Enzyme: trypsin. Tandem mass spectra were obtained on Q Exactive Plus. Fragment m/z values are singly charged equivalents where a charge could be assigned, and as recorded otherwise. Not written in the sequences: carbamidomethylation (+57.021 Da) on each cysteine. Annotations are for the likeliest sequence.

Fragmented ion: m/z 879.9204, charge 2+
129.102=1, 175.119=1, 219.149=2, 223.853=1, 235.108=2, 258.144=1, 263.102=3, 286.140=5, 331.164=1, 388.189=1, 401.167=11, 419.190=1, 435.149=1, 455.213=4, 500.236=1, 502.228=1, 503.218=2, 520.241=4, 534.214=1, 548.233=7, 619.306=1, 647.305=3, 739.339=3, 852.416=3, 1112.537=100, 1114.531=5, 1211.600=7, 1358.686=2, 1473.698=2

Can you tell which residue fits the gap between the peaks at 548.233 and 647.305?
The gap is 99.072, which matches valine (V), residue mass 99.068.

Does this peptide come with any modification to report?
No, nothing to report.

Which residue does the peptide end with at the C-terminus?
Arginine, R.

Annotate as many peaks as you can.
y(1) +R = 175.12 | y(6) = 739.34 | y(7) +L = 852.42 | y(9) +PY = 1112.54 | y(10) +V = 1211.60 | y(11) +F = 1358.69 | y(12) +D = 1473.70 | b(3) +DGL = 286.14 | b(4) +D = 401.17 | b(5) +F = 548.23 | b(6) +V = 647.31 | a(3) = 258.14 | a(5) = 520.24 | a(6) = 619.31 | internal-DF-28 = 235.11 | internal-DF = 263.10

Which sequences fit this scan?
  DGLDFVPYLSYNEAR (prob. 99%)

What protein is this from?
Putative aspartokinase (NVIE_021110, A0A060HLL3), residues 257 to 271.

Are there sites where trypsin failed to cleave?
Missed cleavages: none.

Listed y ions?
y1, y6, y7, y9, y10, y11 and y12.